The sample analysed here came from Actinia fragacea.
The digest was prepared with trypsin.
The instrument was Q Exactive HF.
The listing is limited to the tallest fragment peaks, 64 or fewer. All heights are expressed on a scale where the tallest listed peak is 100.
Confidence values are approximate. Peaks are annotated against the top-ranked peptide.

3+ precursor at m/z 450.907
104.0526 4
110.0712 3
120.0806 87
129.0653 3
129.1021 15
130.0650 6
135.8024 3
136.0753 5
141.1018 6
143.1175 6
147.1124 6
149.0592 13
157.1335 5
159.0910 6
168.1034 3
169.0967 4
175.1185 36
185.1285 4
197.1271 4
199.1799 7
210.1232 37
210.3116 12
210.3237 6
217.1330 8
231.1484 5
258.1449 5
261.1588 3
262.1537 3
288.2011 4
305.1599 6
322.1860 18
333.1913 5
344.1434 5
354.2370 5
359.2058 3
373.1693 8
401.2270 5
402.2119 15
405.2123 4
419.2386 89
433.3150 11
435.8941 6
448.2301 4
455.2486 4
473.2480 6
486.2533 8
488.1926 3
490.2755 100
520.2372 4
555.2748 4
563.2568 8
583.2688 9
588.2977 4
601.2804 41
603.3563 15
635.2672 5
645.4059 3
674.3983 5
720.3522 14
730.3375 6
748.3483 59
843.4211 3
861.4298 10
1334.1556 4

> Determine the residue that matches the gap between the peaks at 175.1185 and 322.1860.
Gap of 147.0675 observed, consistent with residue mass 147.0684 for phenylalanine (F).

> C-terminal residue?
It is arginine (R).

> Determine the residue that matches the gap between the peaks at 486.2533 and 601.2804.
Peak-to-peak difference 115.0271; matches aspartate (D), residue mass 115.0269.

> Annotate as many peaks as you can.
120.08	immonium F
141.10	int(AP-CO)
157.13	int(IA-CO)
169.10	int(AP)
175.12	y1
185.13	int(IA)
210.12	y3^2
258.14	b2
261.16	int(FI)
305.16	y2-NH3
322.19	y2
344.14	int(DLD)
373.17	b3
401.23	y3-H2O
402.21	y3-NH3
419.24	y3
473.25	y4-NH3
486.25	b4
490.28	y4
583.27	b5-H2O
601.28	b5
603.36	y5
720.35	a6
730.34	b6-H2O
748.35	b6
843.42	b7-H2O
861.43	b7

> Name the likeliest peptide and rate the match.
KEDLDFIAPFR
Reliability: 0.99